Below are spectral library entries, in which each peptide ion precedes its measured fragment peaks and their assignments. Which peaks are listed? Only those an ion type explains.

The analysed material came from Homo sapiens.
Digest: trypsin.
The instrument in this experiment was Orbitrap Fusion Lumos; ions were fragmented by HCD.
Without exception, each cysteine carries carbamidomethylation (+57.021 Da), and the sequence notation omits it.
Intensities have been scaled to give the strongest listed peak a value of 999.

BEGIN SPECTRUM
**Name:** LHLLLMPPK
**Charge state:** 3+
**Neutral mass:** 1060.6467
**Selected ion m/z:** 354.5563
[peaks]
104.053 311 imm(M)
110.071 118 imm(H)
129.102 320 y1-H2O
130.086 168 y1-NH3
147.113 348 y1
171.113 106 y3 2+
195.113 33 internal PP
199.181 56 internal LL-CO
223.155 75 a2
226.155 155 y2-H2O
227.176 38 internal LL
244.166 999 y2
251.150 548 b2
341.219 827 y3
346.225 52 b3-H2O
364.235 875 b3
449.324 85 a4
472.259 50 y4
477.319 402 b4
562.406 50 a5
590.402 130 b5
END SPECTRUM
How sure: firm

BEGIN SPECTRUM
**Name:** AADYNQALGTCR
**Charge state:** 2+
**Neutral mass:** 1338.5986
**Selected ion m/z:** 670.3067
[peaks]
136.076 664 imm(Y)
143.082 253 b2
175.119 307 y1
258.109 517 b3
436.195 120 y3
493.220 999 y4
535.217 145 b5
606.303 797 y5
677.341 919 y6
805.396 581 y7
902.415 242 y8-NH3
919.444 746 y8
1082.505 255 y9
1197.528 260 y10
END SPECTRUM
How sure: firm

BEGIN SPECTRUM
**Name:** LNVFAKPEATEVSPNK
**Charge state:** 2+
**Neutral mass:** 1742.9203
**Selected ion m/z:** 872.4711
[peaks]
147.112 100 y1
200.138 72 a2
228.133 465 b2
261.153 81 y2
327.201 274 b3
358.207 316 y3
361.184 77 internal NVF
445.238 193 y4
544.301 80 y5
1071.521 999 y10
1199.614 171 y11
1270.648 226 y12
1386.739 115 b13
1417.714 201 y13
END SPECTRUM
How sure: firm

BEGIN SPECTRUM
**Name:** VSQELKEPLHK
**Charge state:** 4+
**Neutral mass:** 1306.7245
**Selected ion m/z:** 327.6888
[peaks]
129.102 999 y1-H2O
130.086 183 y1-NH3
147.113 240 y1
159.113 84 a2
187.109 70 b2
247.657 81 y4 2+
251.150 77 y6 3+
266.161 208 y2-H2O
284.172 302 y2
345.141 81 internal SQE
348.204 93 internal PLH
371.227 192 internal ELK
397.259 77 y3
488.289 88 y8-H2O 2+
494.310 246 y4
552.806 72 y9-NH3 2+
605.343 85 y5-H2O
623.354 112 y5
751.460 96 y6
END SPECTRUM
How sure: firm